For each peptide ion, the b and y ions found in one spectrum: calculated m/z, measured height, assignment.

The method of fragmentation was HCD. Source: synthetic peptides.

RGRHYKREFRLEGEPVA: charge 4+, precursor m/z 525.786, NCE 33
185.619	1	b3++
189.123	1	y2+
254.149	1	b4++
286.176	3	y3+
318.855	1	b7+++
361.869	1	b8+++
370.231	1	b3+
462.925	1	b10+++
477.778	1	b7++
507.290	1	b4+
542.300	1	b8++
543.634	3	b12+++
562.641	5	b13+++
605.656	100	b14+++
638.006	42	b15+++
671.029	25	b16+++
865.952	1	y14++

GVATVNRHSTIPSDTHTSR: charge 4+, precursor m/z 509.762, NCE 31
157.097	50	b2+
175.119	12	y1+
228.134	8	b3+
250.632	15	y4++
262.151	4	y2+
301.156	50	y5++
329.182	5	b4+
363.199	21	y3+
450.712	100	y8++
461.746	10	b9++
500.258	10	y4+
536.933	6	y14+++
568.812	6	b11++
569.956	10	y15+++
592.299	8	b17+++
601.294	14	y11++
601.305	14	y5+
603.638	26	y16+++
621.310	23	b18+++
627.317	50	y17+++
716.332	11	y6+
718.368	19	b14++
803.364	14	y7+
900.417	90	y8+

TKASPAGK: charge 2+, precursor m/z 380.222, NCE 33
147.113	13	y1+
204.134	33	y2+
230.150	16	b2+
275.171	15	y3+
329.698	30	y7++
372.224	71	y4+
459.256	37	y5+
530.293	100	y6+

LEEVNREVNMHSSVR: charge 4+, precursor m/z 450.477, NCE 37
175.119	32	y1+
243.134	12	b2+
274.187	4	y2+
293.159	24	y5++
358.679	5	y6++
361.219	16	y3+
415.701	2	y7++
448.251	100	y4+
476.577	1	y12+++
519.591	5	y13+++
562.606	2	y14+++
585.310	54	y5+
607.795	1	b10++
607.807	1	y10++
664.828	12	y11++
714.362	18	y12++
716.351	16	y6+
778.884	6	y13++
830.394	11	y7+
843.405	5	y14++
929.462	2	y8+
1058.505	2	y9+

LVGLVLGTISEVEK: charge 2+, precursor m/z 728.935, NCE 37
147.113	7	y1+
213.160	40	b2+
270.181	100	b3+
276.155	11	y2+
375.224	19	y3+
383.265	26	b4+
482.334	6	b5+
504.266	10	y4+
591.298	27	y5+
672.393	1	y13++
704.383	15	y6+
805.430	11	y7+
862.452	46	y8+
975.536	41	y9+
1074.604	23	y10+
1187.688	2	y11+
1244.710	20	y12+

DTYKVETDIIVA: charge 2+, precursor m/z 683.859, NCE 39
189.123	100	y2+
217.082	41	b2+
380.145	14	b3+
508.240	16	b4+
607.309	53	b5+
736.351	49	b6+
837.399	16	b7+
952.426	75	b8+
1065.510	29	b9+

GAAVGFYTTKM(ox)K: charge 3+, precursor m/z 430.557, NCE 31
129.066	88	b2+
147.113	17	y1+
200.103	55	b3+
262.149	1	y4++
294.148	24	y2+
299.171	4	b4+
312.673	3	y5++
394.205	39	y6++
422.243	16	y3+
467.739	20	y7++
496.250	100	y8++
523.291	27	y4+
545.784	30	y9++
572.279	4	b11++
581.302	14	y10++
624.339	57	y5+
787.402	53	y6+
934.470	6	y7+
991.492	29	y8+

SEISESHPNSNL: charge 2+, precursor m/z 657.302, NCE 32
132.102	4	y1+
217.082	100	b2+
246.145	3	y2+
330.166	11	b3+
333.177	1	y3+
417.198	4	b4+
447.220	1	y4+
534.733	1	b10++
544.273	40	y5+
546.241	1	b5+
549.265	2	y10++
633.273	1	b6+
681.331	5	y6+
768.363	13	y7+
770.332	7	b7+
867.384	1	b8+
897.406	11	y8+
981.427	3	b9+
984.438	67	y9+
1068.459	4	b10+
1097.522	30	y10+
1182.502	5	b11+

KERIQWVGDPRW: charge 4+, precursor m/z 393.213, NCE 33
205.097	5	y1+
207.627	1	b3++
229.629	31	y3++
264.169	1	b4++
281.161	2	b6+++
287.143	1	y4++
328.198	8	b5++
333.191	1	b8+++
361.198	14	y2+
414.246	2	b3+
421.238	20	b6++
458.251	100	y3+
470.772	5	b7++
499.283	6	b8++
556.796	1	b9++
573.278	1	y4+
630.299	2	y5+
655.389	7	b5+
841.468	2	b6+

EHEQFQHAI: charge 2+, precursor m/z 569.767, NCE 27
132.102	6	y1+
203.139	22	y2+
267.109	96	b2+
340.198	49	y3+
396.151	33	b3+
468.257	10	y4+
468.702	98	b7++
504.220	100	b8++
505.246	58	y8++
524.210	17	b4+
615.325	33	y5+
671.278	20	b5+
743.383	32	y6+
799.337	55	b6+
872.426	93	y7+
936.396	8	b7+

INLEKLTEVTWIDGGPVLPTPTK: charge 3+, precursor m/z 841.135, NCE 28
147.113	5	y1+
228.134	16	b2+
341.218	4	b3+
345.213	27	y3+
426.763	15	y8++
446.261	3	y4+
470.261	4	b4+
471.269	4	b8++
520.803	5	b9++
543.314	52	y5+
571.327	13	b10++
597.840	4	y12++
598.356	6	b5+
656.398	20	y6+
664.366	11	b11++
690.880	5	y13++
711.440	4	b6+
755.466	4	y7+
806.933	2	b14++
812.488	7	b7+
835.443	8	b15++
852.519	40	y8+
909.540	18	y9+
933.504	4	b17++
941.530	12	b8+
962.525	3	y18++
966.562	44	y10+
1040.599	18	b9+
1081.589	100	y11+
1141.646	31	b10+
1147.636	3	y21++
1194.673	27	y12+
1327.726	12	b11+
1380.752	6	y13+
1440.810	3	b12+
1669.880	4	b15+

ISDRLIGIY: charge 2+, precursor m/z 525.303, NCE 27
182.081	100	y1+
201.123	4	b2+
293.171	1	b5++
295.165	9	y2+
316.150	1	b3+
349.713	1	b6++
352.187	4	y3+
378.224	11	b7++
434.766	3	b8++
465.271	1	y4+
468.761	1	y8++
472.251	3	b4+
578.355	1	y5+
585.336	7	b5+
698.420	30	b6+
734.456	1	y6+
755.441	82	b7+
849.483	10	y7+
868.525	79	b8+
936.515	20	y8+

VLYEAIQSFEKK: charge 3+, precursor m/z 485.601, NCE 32
147.113	40	y1+
213.160	34	b2+
275.208	53	y2+
276.163	8	y4++
319.679	8	y5++
383.708	4	y6++
404.250	17	y3+
440.250	13	y7++
475.769	33	y8++
505.266	7	b4+
540.290	33	y9++
551.319	30	y4+
576.303	16	b5+
621.822	82	y10++
638.351	100	y5+
678.364	24	y11++
766.409	58	y6+
879.493	25	y7+
950.531	55	y8+
1079.573	22	y9+

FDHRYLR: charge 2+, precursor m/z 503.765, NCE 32
175.119	7	y1+
263.103	1	b2+
288.203	1	y2+
304.187	1	y4++
360.167	1	b5++
372.717	100	y5++
400.162	1	b3+
416.709	1	b6++
430.230	1	y6++
451.266	3	y3+
556.263	1	b4+
607.367	1	y4+
719.326	1	b5+
832.410	2	b6+
859.453	1	y6+